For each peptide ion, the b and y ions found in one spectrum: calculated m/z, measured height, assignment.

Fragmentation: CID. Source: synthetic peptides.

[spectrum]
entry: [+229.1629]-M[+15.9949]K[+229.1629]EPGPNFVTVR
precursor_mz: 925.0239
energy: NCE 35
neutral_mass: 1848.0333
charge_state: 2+
mz	Relative intensity	Annotation
986.542	100	y9
863.506	64	b3
736.925	16	y11 2+
1472.842	11	y11
1674.929	11	b11
837.968	10	b11 2+
1115.584	10	y10
734.464	8	b2
832.468	7	y7
889.489	7	y8
788.434	6	b10 2+
688.376	4	b8 2+
737.910	4	b9 2+
1375.744	4	b8
375.235	3	y3
621.372	3	y5
1017.580	3	b5
1474.813	3	b9
377.206	2	b1
474.303	2	y4
735.415	2	y6
1575.860	2	b10
274.187	1	y2

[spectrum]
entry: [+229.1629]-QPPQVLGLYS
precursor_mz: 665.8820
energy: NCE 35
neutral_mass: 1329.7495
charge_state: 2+
mz	Relative intensity	Annotation
1062.651	100	b8
892.545	59	b6
973.535	47	y9
269.113	41	y2
949.567	41	b7
358.229	35	b1
779.461	35	b5
439.219	18	y4
552.303	18	y5
651.371	12	y6
680.393	12	b4

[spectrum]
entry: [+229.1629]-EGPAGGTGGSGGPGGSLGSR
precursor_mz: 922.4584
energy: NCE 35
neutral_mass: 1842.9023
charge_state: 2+
mz	Relative intensity	Annotation
1485.704	100	y19
1260.593	65	y16
1114.533	52	b12
359.213	50	b1
1045.502	47	y13
584.324	45	b4
1428.683	40	y18
730.384	39	y8
844.427	39	y10
416.234	34	b2
1203.571	33	y15
787.406	30	y9
1057.511	30	b11
641.346	29	b5
698.367	29	b6
1000.490	27	b10
799.415	26	b7
988.481	24	y12
1146.550	22	y14
856.436	19	b8
1669.798	15	b19
931.459	14	y11
1268.607	13	b14
1412.660	13	b16
743.356	12	y19 2+
1331.630	12	y17
513.287	11	b3
576.310	11	y6
1325.628	11	b15
1525.744	11	b17
432.257	8	y4
714.845	8	y18 2+
519.289	7	y5
319.172	5	y3
633.331	5	y7
1582.766	4	b18
630.800	2	y16 2+
1211.585	2	b13
666.319	1	y17 2+

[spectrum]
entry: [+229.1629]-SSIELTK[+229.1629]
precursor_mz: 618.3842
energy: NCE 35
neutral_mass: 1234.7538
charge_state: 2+
mz	Relative intensity	Annotation
646.361	100	b4
590.407	98	y3
719.450	84	y4
376.276	73	y1
477.323	65	y2
517.318	57	b3
919.566	50	y6
759.445	48	b5
404.234	42	b2
860.493	33	b6
832.534	30	y5
317.202	26	b1
360.229	2	y4 2+